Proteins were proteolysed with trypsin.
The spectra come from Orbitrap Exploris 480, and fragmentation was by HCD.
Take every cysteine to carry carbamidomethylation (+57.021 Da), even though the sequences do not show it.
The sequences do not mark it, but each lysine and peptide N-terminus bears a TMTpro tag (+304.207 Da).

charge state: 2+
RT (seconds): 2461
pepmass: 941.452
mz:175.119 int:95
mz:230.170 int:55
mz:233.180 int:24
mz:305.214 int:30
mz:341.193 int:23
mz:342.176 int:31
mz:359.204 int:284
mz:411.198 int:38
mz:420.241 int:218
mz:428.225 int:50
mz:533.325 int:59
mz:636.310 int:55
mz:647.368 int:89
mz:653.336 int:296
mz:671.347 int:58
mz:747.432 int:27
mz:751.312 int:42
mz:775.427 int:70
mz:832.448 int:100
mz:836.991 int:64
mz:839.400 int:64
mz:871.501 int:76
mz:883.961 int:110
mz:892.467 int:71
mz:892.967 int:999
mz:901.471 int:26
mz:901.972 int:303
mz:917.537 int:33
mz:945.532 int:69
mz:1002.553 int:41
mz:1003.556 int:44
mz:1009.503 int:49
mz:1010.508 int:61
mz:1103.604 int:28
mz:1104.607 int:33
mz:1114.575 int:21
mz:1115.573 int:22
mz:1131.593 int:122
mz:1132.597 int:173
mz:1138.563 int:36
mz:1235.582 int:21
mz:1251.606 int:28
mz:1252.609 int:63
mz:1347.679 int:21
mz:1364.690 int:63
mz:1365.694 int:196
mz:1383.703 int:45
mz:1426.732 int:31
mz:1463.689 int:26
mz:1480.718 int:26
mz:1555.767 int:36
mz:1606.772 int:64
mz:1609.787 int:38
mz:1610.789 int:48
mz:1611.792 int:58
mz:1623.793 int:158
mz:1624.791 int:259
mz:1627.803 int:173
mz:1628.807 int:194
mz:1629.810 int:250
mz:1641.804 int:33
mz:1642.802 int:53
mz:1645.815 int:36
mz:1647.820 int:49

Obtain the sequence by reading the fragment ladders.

For the precursor at m/z 941.452 in charge state 2+, the neutral mass is 1880.889 Da.

y ladder, starting at 19.018 for water plus a proton, read from the C-terminus:
y1 175.119: +156.101 = R
y3 359.204: +184.085 = tentatively P + S, order unknown
y ion 751.312: +392.108 = an unassigned stretch
Taking the last y ion from MH+ leaves 1130.58 = an unassigned stretch

b series | from N-terminus | start H+ (1.007):
b1 420.241: +419.234 = D with the terminal +304.21
b2 533.325: +113.084 = L/I
b3 647.368: +114.043 = N
b4 775.427: +128.059 = Q
b5 832.448: +57.021 = G
b6 945.532: +113.084 = L/I
b7 1002.553: +57.021 = G
b8 1131.593: +129.040 = E

What the steps support is DLNQGLGE<392.108><184.085>R; they leave the rest open. Each L may be isoleucine.

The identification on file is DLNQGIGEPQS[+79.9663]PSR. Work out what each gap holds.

PQS[+79.9663] accounts for the 392.108 gap (calc. 392.110).
PS accounts for the 184.085 gap (calc. 184.085).
The peptide's calculated mass is 1880.895 Da.

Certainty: near certain, 99%
Interpreted peaks: 653.336 y6-98, 359.204 y3, 420.241 b1, 1131.593 b8, 832.448 b5, 175.119 y1, 647.368 b3, 892.467 precursor-98^2+, 775.427 b4, 945.532 b6, 839.400 y8-98, 1364.690 y13-98, 1010.508 y10-98 isotope, 533.325 b2, 428.225 y4-98, 1009.503 y10-98, 1003.556 b7 isotope, 751.312 y6, 1002.553 b7, 917.537 a6, 1104.607 a8 isotope, 342.176 y3-17, 305.214 whole tag, 1251.606 y12-98, 1103.604 a8, 747.432 a4, 341.193 y3-18, 1115.573 b8-17 isotope, 1114.575 b8-17